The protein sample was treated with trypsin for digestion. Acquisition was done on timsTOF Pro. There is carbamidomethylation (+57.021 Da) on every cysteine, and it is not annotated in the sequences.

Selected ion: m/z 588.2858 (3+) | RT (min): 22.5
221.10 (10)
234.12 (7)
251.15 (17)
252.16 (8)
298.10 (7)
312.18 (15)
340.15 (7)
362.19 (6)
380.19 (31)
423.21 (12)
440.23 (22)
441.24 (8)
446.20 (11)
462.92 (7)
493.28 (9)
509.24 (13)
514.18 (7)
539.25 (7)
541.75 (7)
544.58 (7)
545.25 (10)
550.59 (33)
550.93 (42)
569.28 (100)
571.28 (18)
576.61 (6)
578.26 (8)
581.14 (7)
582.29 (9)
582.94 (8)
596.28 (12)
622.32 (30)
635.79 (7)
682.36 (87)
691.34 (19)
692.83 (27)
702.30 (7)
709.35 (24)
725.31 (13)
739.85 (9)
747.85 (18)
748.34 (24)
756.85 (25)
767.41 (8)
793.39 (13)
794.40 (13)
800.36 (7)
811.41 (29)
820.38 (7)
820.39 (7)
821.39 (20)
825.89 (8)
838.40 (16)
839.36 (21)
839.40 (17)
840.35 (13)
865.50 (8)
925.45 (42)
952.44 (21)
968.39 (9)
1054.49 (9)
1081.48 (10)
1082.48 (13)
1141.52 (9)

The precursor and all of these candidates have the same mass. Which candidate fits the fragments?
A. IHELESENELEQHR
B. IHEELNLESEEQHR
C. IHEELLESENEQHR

A = IHELESENELEQHR. Series b and y, matched ions: 18 for A, 9 for B and 9 for C.

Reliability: 99%
Marked peaks:
mz,ion
569.28,y4+
682.36,y5+
925.45,y7+
550.93,y13+++ 13C
550.59,y13+++
380.19,b3+
622.32,b5+
811.41,y6+
756.85,y12++
748.34,y12-NH3++
709.35,b6+
440.23,y3+
952.44,b8+
691.34,b6-H2O+
747.85,y12-H2O++
839.40,b7+ 13C
251.15,b2+
838.40,b7+
312.18,y2+
509.24,int(HELE)
1082.48,b9+ 13C
423.21,y3-NH3+
1081.48,b9+
1054.49,y8+
1141.52,y9+
493.28,b4+
820.38,b7-H2O+
635.79,y10++
362.19,b3-H2O+